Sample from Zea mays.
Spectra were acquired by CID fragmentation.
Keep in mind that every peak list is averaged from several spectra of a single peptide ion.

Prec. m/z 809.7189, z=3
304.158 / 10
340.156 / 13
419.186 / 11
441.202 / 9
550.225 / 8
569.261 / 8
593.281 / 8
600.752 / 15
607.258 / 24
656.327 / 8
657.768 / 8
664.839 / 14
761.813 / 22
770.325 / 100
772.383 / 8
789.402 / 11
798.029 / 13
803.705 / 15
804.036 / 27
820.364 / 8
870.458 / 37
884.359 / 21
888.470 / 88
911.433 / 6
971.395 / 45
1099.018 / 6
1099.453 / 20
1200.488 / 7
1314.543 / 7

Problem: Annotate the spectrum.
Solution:
mz,ion
304.158,y2 +ER
419.186,y3 +D
607.258,y5 +ST
770.325,y6 +Y
884.359,y7 +N
971.395,y8 +S
1099.453,y9 +Q
550.225,y9(2+)
1200.488,y10 +T
600.752,y10(2+)
1314.543,y11 +N
657.768,y11(2+)
1099.018,y19(2+)
593.281,b5
789.402,b7 +PV
888.470,b8 +V
664.839,b12(2+)
772.383,b14(2+) +QS
761.813,y13-NH3(2+)
870.458,b8-H2O
656.327,b12-NH3(2+)
803.705,p-H2O(3+)
804.036,p-NH3(3+)
340.156,int(PQN)
441.202,int(PQNT)
569.261,int(PQNTQ)

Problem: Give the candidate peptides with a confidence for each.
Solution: ETAYKPVVPQNTQSNYSTDER [99%]

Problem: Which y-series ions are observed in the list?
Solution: y2, y3, y5, y6, y7, y8, y9, y10, y11 and y19.

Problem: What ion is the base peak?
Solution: The peak at m/z 770.325 belongs to y6, i.e. the last 6 residues (YSTDER), charge 1+.

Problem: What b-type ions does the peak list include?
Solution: b5, b7, b8, b12 and b14.

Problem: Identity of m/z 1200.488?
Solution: m/z 1200.488 corresponds to y10, i.e. the last 10 residues (TQSNYSTDER), charge 1+.